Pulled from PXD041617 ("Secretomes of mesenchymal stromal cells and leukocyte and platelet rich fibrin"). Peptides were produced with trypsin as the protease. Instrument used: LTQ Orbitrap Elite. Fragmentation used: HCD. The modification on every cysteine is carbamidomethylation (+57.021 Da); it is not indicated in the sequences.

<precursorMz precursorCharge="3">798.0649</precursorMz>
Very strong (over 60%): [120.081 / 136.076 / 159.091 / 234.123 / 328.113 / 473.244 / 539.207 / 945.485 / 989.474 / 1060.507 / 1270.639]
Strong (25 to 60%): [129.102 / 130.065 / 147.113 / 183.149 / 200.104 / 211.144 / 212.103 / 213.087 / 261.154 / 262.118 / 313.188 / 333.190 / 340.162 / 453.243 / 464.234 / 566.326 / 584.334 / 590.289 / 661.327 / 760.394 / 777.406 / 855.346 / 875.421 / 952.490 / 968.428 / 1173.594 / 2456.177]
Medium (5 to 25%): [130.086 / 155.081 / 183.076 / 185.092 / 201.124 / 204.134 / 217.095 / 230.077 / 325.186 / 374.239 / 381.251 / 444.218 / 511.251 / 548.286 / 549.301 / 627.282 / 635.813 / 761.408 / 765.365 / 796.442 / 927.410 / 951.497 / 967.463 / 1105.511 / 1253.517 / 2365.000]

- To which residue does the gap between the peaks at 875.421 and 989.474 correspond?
  With a residue mass of 114.043, asparagine (N) matches the gap of 114.053.

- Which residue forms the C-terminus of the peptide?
  Lysine, i.e. K.

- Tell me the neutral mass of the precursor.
  A neutral mass of 2391.173 Da follows from (m/z − 1.00728) × 3.

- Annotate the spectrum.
  147.11 y1, 333.19 y2, 590.29 y4, 661.33 y5, 760.39 y6, 875.42 y7, 989.47 y8, 1060.51 y9, 1173.59 y10, 1270.64 y11, 635.81 y11^2, 200.10 b2, 313.19 b3, 584.33 b6, 129.10 y1-H2O, 130.09 y1-NH3, 444.22 y3-NH3, 183.08 b2-NH3, 566.33 b6-H2O, 1105.51 b11-NH3, 328.11 internal-PDD, 511.25 internal-PLAND, 539.21 internal-PNPDD, 159.09 Imm-W

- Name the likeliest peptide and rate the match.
  QALLSAPNPDDPLANDVAEQWK
Probability: 99%

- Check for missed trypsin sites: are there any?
  None were missed.

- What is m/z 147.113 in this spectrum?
  That's y1 at m/z 147.113, in other words the last residue (K), charge 1+.

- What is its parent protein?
  Ubiquitin-conjugating enzyme E2 N (UBE2N, P61088), residues 109 to 130.